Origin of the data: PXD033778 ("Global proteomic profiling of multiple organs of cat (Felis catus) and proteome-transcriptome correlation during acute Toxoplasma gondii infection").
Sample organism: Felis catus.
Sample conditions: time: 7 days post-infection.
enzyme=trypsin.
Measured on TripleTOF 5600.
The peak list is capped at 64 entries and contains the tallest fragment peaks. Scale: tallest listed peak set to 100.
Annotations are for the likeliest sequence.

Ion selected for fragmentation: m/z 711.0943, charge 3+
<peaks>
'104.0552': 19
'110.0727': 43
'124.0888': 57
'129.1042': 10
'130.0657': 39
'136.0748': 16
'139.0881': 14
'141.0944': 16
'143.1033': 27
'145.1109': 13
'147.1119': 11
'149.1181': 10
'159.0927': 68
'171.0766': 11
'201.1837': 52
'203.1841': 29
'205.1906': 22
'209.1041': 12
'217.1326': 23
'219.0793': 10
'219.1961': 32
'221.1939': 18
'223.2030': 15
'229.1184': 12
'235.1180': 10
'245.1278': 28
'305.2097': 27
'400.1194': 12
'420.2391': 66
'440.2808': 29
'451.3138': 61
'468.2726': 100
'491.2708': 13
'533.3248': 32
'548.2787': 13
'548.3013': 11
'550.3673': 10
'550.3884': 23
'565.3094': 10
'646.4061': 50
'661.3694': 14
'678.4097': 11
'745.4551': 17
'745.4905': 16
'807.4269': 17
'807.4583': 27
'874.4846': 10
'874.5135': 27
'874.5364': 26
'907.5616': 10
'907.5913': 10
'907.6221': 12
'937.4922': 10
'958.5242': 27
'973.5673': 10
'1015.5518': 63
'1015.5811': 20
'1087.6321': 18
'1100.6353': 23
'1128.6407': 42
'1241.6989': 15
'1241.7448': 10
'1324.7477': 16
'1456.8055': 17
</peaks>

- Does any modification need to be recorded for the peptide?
  Yes. To report: an iTRAQ 8-plex tag on the N-terminus and an iTRAQ 8-plex tag on K13.

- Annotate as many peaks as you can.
    420.2391 b(1)
  451.3138 y(1)
  646.4061 b(3)
  110.0727 imm H
  533.3248 b(2)
  874.5135 b(5)
  305.2097 whole tag
  550.3884 y(2)
  1087.6321 b(7)
  745.4905 b(4)
  661.3694 b(9)^2
  907.5913 y(5)

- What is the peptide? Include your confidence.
    [iTRAQ8plex]-DILVEVNHPFIVK[iTRAQ8plex]: secure, 99%

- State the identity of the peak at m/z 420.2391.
  The peak at m/z 420.2391 belongs to b(1), i.e. the first residue (D), charge 1+.

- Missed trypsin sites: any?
  Missed cleavages: none.

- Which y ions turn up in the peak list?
  y1, y2 and y5.

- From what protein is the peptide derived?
  Ribosomal protein S6 kinase (RPS6KA6, A0ABI7VSM0), residues 124 to 136; it is shared, with other genes numbering 1.